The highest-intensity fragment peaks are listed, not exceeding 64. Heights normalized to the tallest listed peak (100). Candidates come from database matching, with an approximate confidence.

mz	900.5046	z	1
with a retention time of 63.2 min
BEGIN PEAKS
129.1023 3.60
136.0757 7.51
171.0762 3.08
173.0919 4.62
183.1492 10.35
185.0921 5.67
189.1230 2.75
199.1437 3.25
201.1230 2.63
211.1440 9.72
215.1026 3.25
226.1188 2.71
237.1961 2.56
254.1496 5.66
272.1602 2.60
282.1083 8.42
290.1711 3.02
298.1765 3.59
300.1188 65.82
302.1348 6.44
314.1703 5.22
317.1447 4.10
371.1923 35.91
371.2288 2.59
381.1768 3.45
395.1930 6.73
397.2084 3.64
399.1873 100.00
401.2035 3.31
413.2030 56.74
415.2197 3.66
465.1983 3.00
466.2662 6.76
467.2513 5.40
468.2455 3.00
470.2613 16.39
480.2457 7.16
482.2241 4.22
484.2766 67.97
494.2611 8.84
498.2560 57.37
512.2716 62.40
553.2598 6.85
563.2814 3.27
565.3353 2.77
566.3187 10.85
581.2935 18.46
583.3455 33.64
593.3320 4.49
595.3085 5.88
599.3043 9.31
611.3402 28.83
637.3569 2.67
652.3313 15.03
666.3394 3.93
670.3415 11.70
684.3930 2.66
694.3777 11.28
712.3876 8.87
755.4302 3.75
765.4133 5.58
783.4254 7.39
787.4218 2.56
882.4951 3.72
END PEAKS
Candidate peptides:
1. LPSDVVTAV - confident, 99%
PTMs: none | Matched intensity: 74% | Cleavages seen: 8 of 8 | Protein match: Ornithine aminotransferase, mitochondrial (OAT, P04181) | Residues: 363-371 | Order not fixed by the main ion series: none
What each peak is: 183.1492 a_2+ | 189.1230 y_2+ | 211.1440 b_2+ | 272.1602 y_3-H2O+ | 282.1083 int PSD-H2O | 290.1711 y_3+ | 298.1765 b_3+ | 300.1188 int PSD | 302.1348 int SDV | 314.1703 int DVV | 371.2288 y_4-H2O+ | 395.1930 b_4-H2O+ | 399.1873 int PSDV | 401.2035 int SDVV | 413.2030 b_4+ | 415.2197 int DVVT | 484.2766 a_5+ | 494.2611 b_5-H2O+ | 498.2560 int PSDVV | 512.2716 b_5+ | 583.3455 a_6+ | 593.3320 b_6-H2O+ | 599.3043 int PSDVVT | 611.3402 b_6+ | 684.3930 a_7+ | 694.3777 b_7-H2O+ | 712.3876 b_7+ | 755.4302 a_8+ | 765.4133 b_8-H2O+ | 783.4254 b_8+ | 787.4218 y_8+ | 882.4951 precursor-H2O+

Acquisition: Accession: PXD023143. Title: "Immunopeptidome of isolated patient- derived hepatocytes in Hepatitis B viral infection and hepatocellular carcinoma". The sample is from Homo sapiens. Experimental condition: extract: HLA-I bound peptides (immunoprecipitation). These are peptides measured without any protease digest. Instrument: Orbitrap Fusion Lumos; fragmentation: HCD.